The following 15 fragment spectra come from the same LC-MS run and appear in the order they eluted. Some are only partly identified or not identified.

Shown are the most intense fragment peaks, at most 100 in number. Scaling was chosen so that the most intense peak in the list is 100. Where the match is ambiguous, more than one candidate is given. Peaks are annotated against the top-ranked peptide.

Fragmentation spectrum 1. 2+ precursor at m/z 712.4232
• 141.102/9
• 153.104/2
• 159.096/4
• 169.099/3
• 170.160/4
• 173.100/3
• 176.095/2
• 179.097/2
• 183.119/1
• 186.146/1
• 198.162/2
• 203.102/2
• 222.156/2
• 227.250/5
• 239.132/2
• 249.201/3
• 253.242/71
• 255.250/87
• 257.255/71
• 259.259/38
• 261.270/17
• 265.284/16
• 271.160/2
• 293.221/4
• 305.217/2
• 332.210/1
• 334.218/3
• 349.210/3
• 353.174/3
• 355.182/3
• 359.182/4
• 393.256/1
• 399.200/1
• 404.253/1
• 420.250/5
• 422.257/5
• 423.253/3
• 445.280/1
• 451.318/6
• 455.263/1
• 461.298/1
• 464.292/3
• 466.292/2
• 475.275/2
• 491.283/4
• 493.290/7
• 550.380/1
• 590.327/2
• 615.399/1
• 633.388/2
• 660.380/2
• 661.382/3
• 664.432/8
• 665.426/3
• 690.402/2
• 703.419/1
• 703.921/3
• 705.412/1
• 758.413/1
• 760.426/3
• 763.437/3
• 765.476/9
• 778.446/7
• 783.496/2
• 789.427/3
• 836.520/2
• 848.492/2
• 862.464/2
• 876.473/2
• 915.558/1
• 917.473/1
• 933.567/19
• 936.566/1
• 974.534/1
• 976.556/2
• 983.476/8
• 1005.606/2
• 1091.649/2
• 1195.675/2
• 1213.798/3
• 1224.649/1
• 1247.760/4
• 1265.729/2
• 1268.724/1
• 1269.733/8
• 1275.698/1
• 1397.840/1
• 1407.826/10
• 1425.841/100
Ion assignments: no assignments
Rank 1: unidentified

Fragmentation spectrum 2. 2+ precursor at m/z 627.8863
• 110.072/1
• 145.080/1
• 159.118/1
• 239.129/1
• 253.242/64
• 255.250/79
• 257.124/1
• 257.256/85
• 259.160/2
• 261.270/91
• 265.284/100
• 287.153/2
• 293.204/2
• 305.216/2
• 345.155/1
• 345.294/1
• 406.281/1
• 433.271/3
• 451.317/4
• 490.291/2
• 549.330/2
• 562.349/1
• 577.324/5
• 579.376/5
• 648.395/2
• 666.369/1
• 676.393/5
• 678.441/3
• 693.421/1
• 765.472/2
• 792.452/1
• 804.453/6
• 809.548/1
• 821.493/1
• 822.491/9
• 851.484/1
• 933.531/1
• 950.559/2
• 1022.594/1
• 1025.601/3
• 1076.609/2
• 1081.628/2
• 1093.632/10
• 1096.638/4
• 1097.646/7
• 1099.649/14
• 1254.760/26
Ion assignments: 451.317 = y1, 579.376 = y3, 678.441 = y4, 765.472 = y5, 822.491 = y6, 433.271 = b2, 490.291 = b3, 577.324 = b4, 676.393 = b5, 804.453 = b7, 562.349 = y3-NH3, 549.330 = a4, 648.395 = a5, 1254.760 = p
Rank 1: [TMTpro]-AGGSVGAK[TMTpro] [more likely than not, 75%]

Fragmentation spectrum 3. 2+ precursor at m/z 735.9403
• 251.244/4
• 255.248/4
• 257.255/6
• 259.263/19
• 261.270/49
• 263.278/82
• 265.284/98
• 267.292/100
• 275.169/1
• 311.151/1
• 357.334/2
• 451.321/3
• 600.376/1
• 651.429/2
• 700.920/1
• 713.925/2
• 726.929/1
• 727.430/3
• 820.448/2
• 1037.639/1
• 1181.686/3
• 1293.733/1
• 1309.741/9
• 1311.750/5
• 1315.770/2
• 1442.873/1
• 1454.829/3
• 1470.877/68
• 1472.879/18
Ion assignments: 451.321 = y1, 651.429 = y3, 1037.639 = y6, 820.448 = b4, 726.929 = p-H2O^2+, 727.430 = p-NH3^2+, 1470.877 = p
Rank 1: [TMTpro]-ETRESLK[TMTpro] [about even, 40%]

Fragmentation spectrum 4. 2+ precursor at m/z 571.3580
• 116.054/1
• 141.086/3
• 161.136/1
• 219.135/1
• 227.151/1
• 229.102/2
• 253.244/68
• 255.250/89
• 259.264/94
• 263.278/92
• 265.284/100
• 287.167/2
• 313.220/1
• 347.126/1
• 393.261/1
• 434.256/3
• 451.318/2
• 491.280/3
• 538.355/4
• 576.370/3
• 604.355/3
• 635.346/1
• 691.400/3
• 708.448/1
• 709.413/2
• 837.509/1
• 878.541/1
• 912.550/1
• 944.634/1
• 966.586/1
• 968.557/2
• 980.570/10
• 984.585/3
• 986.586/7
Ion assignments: no assignments
Rank 1: no reliable match

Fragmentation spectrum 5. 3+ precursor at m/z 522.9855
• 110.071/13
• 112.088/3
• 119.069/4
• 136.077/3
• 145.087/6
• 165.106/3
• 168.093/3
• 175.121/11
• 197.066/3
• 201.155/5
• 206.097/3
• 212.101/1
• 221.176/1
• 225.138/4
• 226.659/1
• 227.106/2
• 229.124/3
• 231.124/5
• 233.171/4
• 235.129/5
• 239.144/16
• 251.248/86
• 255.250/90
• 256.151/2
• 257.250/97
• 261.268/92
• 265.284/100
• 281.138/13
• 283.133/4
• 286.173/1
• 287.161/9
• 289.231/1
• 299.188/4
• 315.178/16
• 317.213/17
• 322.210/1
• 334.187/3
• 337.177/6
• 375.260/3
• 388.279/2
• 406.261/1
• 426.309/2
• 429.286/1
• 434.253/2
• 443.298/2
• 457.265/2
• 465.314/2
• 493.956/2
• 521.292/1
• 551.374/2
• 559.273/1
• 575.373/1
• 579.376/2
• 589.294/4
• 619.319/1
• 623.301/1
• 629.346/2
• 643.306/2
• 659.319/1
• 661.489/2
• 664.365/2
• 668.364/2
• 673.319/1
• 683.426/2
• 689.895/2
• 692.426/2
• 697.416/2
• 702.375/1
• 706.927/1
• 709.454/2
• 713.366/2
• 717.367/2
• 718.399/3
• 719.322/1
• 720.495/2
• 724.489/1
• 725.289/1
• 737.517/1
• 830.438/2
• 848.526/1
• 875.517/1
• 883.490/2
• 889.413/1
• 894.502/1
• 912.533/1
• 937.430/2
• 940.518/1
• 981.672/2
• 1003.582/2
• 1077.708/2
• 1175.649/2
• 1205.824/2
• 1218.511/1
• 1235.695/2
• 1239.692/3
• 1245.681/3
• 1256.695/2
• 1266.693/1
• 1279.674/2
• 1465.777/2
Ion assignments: no assignments
Rank 1: unidentified

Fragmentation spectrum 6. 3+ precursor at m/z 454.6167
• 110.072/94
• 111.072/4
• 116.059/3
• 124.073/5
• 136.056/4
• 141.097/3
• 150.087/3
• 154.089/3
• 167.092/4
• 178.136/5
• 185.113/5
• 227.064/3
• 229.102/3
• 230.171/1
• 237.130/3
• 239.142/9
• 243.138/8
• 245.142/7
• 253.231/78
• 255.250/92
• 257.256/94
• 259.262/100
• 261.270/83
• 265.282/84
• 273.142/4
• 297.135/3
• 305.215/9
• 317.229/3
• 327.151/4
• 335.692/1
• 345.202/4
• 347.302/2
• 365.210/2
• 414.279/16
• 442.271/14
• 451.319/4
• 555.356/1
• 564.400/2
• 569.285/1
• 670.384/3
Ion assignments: no assignments
Rank 1: not identified

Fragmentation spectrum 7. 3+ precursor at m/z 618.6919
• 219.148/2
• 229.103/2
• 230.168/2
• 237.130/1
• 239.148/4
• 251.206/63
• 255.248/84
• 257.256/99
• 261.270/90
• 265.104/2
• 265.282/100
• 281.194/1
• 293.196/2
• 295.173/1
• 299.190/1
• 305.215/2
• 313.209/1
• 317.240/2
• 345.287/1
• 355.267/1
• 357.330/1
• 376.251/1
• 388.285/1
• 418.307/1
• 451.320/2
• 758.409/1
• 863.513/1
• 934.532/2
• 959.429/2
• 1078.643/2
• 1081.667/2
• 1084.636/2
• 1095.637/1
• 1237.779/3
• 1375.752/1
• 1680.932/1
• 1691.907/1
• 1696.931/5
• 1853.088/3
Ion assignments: no assignments
Rank 1: not identified

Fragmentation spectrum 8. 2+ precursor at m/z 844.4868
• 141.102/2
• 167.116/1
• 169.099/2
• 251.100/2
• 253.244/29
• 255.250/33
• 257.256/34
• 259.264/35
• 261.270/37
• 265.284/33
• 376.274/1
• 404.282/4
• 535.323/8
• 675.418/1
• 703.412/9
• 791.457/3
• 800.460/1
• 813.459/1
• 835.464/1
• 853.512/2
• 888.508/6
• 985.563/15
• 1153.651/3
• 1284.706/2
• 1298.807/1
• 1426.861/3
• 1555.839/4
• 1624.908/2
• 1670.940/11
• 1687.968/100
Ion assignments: no assignments
Rank 1: not identified

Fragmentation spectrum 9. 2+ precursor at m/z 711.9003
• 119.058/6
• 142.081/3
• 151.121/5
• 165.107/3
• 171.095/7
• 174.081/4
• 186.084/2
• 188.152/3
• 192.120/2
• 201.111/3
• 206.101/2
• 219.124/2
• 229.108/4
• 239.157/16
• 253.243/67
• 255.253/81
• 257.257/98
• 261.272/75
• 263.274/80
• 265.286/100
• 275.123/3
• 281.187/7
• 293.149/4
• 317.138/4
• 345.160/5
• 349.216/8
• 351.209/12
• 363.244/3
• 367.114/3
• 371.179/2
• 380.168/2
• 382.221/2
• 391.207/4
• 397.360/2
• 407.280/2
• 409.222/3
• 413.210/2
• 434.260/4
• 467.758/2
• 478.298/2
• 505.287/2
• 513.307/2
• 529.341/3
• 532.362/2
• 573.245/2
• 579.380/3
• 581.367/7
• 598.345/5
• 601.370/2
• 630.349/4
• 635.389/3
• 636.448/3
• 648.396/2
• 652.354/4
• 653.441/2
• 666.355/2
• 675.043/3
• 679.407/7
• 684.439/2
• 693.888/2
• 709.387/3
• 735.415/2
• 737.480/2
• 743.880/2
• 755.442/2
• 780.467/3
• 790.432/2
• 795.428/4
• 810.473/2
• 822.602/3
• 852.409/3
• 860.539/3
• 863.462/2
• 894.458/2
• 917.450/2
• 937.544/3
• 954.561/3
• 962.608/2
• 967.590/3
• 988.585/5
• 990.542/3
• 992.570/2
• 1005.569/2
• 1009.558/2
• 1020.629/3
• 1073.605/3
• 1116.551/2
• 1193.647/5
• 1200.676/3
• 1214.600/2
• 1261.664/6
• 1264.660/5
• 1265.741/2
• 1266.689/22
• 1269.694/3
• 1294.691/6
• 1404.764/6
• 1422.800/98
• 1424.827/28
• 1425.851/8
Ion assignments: no assignments
Rank 1: no peptide assigned

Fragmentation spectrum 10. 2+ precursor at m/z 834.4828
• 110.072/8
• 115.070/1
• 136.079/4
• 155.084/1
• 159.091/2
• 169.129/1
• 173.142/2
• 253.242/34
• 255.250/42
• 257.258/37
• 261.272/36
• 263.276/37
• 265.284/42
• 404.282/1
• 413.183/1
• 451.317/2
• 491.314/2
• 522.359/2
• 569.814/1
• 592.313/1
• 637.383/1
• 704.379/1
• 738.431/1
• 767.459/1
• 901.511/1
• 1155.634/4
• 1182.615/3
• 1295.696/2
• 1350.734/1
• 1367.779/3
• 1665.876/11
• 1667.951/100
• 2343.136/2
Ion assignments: no assignments
Rank 1: none found

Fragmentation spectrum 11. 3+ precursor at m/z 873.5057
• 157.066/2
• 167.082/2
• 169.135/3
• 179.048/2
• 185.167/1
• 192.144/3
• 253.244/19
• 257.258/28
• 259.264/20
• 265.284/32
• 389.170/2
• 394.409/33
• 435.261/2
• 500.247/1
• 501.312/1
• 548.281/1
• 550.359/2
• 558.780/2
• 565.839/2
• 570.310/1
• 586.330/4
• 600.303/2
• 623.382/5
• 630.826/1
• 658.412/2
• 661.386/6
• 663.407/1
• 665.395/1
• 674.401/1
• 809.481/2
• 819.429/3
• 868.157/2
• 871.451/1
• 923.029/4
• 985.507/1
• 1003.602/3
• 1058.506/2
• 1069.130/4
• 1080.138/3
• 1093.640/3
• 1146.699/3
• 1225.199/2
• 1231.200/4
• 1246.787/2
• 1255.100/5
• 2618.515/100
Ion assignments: no assignments
Rank 1: unknown

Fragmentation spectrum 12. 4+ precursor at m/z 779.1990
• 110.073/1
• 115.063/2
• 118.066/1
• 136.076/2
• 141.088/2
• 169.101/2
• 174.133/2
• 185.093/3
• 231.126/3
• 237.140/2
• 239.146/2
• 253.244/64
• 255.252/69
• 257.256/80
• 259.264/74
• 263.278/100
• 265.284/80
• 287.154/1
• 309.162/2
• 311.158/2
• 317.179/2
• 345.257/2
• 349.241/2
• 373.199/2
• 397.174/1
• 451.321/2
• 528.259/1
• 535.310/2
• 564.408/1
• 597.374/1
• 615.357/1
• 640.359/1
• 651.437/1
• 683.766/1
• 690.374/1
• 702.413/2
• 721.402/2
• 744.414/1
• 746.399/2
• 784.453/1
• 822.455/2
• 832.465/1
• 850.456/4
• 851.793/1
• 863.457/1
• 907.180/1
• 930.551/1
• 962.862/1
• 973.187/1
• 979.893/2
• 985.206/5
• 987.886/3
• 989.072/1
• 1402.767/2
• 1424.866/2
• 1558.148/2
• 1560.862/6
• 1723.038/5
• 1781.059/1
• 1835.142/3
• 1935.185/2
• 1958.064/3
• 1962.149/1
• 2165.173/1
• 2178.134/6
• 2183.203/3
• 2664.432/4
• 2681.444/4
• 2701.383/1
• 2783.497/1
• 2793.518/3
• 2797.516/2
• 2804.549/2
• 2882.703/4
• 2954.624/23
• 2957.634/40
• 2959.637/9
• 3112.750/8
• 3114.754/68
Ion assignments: no assignments
Rank 1: no confident match

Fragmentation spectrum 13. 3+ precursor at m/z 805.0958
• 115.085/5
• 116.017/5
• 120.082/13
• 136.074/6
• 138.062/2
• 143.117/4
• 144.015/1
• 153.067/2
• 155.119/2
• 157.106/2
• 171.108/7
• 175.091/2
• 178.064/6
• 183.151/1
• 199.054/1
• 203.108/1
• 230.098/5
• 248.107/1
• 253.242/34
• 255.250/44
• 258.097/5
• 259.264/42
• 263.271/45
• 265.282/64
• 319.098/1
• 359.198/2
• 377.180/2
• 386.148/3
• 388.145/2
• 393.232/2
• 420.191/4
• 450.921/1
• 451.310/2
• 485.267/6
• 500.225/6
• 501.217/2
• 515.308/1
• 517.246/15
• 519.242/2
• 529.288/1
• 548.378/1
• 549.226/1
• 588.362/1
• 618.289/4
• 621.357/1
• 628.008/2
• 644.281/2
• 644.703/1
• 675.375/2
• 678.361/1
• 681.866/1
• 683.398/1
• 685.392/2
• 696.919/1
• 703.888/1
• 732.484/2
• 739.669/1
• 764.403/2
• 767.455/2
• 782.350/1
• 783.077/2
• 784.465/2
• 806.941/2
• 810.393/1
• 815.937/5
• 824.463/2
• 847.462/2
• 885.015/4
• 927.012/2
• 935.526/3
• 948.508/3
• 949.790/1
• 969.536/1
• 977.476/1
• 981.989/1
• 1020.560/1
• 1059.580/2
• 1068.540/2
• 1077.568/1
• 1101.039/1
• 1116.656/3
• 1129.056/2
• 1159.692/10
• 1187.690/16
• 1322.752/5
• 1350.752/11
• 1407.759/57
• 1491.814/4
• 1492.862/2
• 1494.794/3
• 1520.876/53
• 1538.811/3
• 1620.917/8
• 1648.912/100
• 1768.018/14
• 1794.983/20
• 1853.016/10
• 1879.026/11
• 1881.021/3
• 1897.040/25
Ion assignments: no assignments
Rank 1: unknown

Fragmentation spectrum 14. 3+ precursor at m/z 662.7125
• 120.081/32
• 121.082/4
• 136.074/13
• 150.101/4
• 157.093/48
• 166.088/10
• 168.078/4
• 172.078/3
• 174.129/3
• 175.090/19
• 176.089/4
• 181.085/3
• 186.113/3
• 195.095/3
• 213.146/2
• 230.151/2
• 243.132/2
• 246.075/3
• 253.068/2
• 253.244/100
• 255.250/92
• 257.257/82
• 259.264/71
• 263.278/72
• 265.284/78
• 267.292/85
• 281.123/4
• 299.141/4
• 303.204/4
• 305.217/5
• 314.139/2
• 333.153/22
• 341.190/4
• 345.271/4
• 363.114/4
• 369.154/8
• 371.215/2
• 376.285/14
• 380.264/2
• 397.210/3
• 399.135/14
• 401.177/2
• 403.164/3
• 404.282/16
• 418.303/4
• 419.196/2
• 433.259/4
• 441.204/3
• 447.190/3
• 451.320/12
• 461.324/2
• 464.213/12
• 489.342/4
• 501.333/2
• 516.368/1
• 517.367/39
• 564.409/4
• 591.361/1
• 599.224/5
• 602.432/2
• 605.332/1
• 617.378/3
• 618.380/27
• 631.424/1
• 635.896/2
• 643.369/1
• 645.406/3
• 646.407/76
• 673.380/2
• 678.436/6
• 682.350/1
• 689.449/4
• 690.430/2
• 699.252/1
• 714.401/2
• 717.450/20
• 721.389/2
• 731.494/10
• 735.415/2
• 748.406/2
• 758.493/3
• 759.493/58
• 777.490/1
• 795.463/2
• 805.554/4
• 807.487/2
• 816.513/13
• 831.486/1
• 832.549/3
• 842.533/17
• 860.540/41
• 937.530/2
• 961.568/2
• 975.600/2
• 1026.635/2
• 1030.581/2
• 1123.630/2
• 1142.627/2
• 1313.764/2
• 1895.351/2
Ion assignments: 451.320 = y1, 564.409 = y2, 678.436 = y3, 807.487 = y4, 418.303 = b1, 489.342 = b2, 618.380 = b3, 717.450 = b4, 961.568 = b6, 1030.581 = b7-H2O, 689.449 = a4, 120.081 = imm F, 305.217 = tag ion
Rank 1: [TMTpro]-IAEVPFSMENLK[TMTpro] [highly likely, 90%]
Mods: a TMTpro tag on the N-terminus and a TMTpro tag on K12
Calculated mass: 1985.1153 Da
Backbone bonds with an ion: 9 of 11
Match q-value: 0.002

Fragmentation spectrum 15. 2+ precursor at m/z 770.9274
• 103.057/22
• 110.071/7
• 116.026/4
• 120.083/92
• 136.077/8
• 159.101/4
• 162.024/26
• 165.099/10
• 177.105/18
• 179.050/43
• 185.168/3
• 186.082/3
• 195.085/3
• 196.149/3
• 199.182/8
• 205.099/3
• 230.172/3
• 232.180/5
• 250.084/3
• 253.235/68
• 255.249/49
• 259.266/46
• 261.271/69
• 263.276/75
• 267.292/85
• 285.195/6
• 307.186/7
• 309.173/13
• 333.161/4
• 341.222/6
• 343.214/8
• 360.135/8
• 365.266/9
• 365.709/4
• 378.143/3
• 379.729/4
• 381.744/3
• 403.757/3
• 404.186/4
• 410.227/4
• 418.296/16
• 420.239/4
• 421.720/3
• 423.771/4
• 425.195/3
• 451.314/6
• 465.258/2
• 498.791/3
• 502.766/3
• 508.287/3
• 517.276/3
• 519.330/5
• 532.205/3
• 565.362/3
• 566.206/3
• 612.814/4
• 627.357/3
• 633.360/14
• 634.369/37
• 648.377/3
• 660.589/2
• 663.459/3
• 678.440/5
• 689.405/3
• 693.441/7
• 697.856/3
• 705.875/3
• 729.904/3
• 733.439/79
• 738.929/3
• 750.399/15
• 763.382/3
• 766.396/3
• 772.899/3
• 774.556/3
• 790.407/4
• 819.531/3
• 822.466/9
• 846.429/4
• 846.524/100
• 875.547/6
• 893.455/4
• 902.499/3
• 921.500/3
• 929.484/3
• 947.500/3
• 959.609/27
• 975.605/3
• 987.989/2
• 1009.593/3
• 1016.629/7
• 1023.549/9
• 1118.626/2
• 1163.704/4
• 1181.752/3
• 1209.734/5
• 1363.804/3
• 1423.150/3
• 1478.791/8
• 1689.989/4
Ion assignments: no assignments
Rank 1: unidentified

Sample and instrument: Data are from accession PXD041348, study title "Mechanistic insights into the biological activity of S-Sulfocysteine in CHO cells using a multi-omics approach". Biological source: Cricetulus griseus. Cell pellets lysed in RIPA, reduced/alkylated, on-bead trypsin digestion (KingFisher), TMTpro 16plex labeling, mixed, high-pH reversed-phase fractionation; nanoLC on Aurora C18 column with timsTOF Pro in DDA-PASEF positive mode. Sample conditions: run type: fraction series; strain: CHO-K1 GS; material: cells; extract: tryptic peptides, high pH reversed-phase fraction; fraction: fraction 3. Enzyme used for proteolysis: trypsin. The measurements were made on timsTOF Pro.